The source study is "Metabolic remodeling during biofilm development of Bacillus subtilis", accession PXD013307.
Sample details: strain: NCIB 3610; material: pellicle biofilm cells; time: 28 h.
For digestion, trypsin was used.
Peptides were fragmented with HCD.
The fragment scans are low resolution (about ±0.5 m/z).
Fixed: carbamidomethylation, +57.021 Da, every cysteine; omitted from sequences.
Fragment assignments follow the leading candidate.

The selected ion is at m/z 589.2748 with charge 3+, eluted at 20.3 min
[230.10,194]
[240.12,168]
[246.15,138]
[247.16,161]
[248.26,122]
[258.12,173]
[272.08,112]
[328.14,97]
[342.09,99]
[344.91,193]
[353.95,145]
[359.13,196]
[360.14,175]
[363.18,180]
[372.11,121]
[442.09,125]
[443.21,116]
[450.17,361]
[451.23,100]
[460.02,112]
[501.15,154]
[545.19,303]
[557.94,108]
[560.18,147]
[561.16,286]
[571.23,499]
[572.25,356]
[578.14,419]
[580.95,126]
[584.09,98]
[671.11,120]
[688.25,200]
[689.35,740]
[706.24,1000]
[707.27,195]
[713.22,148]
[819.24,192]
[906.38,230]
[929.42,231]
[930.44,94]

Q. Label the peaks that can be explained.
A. 363.18 y3 | 450.17 y4 | 578.14 y5 | 706.24 y6 | 819.24 y7 | 906.38 y8 | 372.11 b4 | 501.15 b5 | 258.12 y2-H2O | 560.18 y5-H2O | 561.16 y5-NH3 | 688.25 y6-H2O | 713.22 b7-H2O | 451.23 y4 13C | 707.27 y6 13C

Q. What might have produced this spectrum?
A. AATQETEESIQQSSEK 0.99